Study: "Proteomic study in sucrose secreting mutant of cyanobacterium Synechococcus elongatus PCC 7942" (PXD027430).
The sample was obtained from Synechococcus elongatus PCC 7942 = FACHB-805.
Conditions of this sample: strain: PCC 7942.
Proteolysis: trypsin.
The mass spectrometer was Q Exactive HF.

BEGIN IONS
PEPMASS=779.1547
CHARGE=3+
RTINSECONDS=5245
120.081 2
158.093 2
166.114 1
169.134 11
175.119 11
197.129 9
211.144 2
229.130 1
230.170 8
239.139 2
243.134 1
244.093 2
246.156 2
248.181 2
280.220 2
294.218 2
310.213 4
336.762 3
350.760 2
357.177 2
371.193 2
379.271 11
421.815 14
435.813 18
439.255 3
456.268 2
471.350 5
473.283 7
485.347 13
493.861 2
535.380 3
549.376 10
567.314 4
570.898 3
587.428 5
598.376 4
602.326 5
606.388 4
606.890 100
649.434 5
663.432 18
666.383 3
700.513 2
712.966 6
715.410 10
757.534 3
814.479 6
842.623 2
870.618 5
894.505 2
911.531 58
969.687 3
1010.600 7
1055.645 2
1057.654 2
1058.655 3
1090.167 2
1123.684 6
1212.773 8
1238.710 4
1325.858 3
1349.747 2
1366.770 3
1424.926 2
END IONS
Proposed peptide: [TMT6plex]-K[TMT6plex]IGLVQDLVPVLEQVAR 99%
Theoretical neutral mass: 2334.4404 Da; Precursor error: +0.8 ppm; Backbone bonds with an ion: 15 of 16; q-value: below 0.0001; Neutral mass: 2334.442 Da
Annotated peaks:
mz,ion
158.093,y1-NH3
169.134,internal-VP-CO
175.119,y1
197.129,internal-VP
229.130,y2-NH3
230.170,whole tag
243.134,internal-LE
244.093,internal-QD
246.156,y2
294.218,b1++
310.213,internal-LVP
350.760,b2++
357.177,internal-QDL
371.193,internal-LEQ
379.271,b3++
435.813,b4++
439.255,internal-PVLE
456.268,y8++
473.283,y4
485.347,b5++
549.376,b6++
567.314,internal-PVLEQ
587.428,b1
598.376,b7-NH3++
602.326,y5
606.890,b7++
663.432,b8++
666.383,internal-PVLEQV
700.513,b2
712.966,b9++
715.410,y6
757.534,b3
814.479,y7
842.623,a4
870.618,b4
894.505,y8-NH3
911.531,y8
969.687,b5
1010.600,y9
1123.684,y10
1212.773,b7
1238.710,y11
1325.858,b8
1349.747,y12-NH3
1366.770,y12
1424.926,b9